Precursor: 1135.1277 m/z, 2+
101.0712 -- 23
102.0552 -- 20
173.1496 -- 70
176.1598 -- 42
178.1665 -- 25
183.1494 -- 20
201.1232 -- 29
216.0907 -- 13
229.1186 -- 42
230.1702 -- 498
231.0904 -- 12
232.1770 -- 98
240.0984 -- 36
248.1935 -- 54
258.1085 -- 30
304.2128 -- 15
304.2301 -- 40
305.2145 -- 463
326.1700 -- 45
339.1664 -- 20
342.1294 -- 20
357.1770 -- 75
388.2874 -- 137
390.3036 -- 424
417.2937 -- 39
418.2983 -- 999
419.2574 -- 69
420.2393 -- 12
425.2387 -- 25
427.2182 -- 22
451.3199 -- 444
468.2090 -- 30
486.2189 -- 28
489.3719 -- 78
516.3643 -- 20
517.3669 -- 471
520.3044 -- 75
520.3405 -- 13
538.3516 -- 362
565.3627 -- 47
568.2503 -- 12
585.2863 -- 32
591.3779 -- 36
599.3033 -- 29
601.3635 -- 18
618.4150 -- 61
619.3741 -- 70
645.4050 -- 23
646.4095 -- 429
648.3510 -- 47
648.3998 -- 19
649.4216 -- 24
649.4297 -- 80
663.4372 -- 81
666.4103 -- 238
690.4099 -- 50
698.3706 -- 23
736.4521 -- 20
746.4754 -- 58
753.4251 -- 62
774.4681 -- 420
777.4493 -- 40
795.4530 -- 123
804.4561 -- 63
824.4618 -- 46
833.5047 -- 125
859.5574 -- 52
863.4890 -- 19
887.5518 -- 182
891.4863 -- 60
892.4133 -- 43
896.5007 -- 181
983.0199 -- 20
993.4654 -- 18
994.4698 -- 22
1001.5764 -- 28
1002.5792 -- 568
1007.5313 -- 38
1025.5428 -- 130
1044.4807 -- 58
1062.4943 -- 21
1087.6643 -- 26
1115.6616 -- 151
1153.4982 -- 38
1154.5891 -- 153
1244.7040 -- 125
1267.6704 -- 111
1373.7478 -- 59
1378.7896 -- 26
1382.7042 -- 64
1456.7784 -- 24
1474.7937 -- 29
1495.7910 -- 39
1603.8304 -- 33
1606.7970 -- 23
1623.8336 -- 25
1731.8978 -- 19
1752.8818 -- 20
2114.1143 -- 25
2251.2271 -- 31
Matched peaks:
451.32	y1 +K[+304.2071]
538.35	y2 +S
666.41	y3 +Q
795.45	y4 +E
896.50	y5 +T
1025.54	y6 +E
1154.59	y7 +E
1267.67	y8 +I
1382.70	y9 +D
1495.79	y10 +L
1623.83	y11 +Q
1752.88	y12 +E
418.30	b1 +[+304.2071]-L
517.37	b2 +V
646.41	b3 +E
774.47	b4 +Q
887.55	b5 +L
1002.58	b6 +D
1115.66	b7 +I
1244.70	b8 +E
1373.75	b9 +E
1474.79	b10 +T
1603.83	b11 +E
1731.90	b12 +Q
520.34	y2-H2O
648.40	y3-H2O
777.45	y4-H2O
1007.53	y6-H2O
1456.78	b10-H2O
390.30	a1
489.37	a2
618.42	a3
746.48	a4
859.56	a5
1087.66	a7
201.12	int VE-CO
229.12	int VE
240.10	int EQ-H2O
258.11	int EQ
339.17	int VEQ-H2O
357.18	int VEQ
486.22	int EQLD
101.07	imm(Q)
102.06	imm(E)
305.21	tag ion
Assignment: [+304.2071]-LVEQLDIEETEQSK[+304.2071] (confidence 99%)
Mods: a TMTpro tag on the N-terminus and a TMTpro tag on K14 | Molecular formula: C86[13C]14H167N19[15N]4O35 | Calculated monoisotopic mass: 2268.2346 Da | Matched intensity: 72% | Bonds covered: 13 of 13 | Protein: Small ribosomal subunit protein mS27 (MRPS27, Q92552) | Protein positions: 313-326 | Taxon: Homo sapiens | Order not shown by the fragments: none

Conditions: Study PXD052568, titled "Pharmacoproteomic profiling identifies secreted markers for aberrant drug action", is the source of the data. Material from Homo sapiens was analysed. Experimental condition: strain: HepaRG. Proteolysis: trypsin.